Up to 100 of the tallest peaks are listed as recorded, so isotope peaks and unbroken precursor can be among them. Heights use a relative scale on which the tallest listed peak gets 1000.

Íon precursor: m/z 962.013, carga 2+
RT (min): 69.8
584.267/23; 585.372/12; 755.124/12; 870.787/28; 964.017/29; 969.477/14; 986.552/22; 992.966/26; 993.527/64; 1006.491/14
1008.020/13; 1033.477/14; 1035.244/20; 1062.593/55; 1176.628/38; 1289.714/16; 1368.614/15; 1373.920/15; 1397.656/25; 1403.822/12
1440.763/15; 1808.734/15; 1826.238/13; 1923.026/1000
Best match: SFGSAALLNPVLGYDTVAK
Confidence: 60%
Close rivals: none close
Observed mass: 1922.011 Da
Marked peaks: y10 = 1062.593; y11 = 1176.628; y12 = 1289.714; precursor = 1923.026

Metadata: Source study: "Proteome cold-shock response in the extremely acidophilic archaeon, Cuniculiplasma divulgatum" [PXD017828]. The sample was taken from Cuniculiplasma divulgatum. The study asks how the acidophilic archaeon Cuniculiplasma divulgatum responds to a short cold shock. Triplicate exponential cultures grown at 37 °C were split; one half was placed at 0 °C for 3 h while the other half stayed at 37 °C, and intracellular proteomes were compared by label-free quantification. Sample conditions: strain: S5 (JCM 30642T); material: cells; medium: modified DSMZ medium 88. Peptides were produced with trypsin as the protease.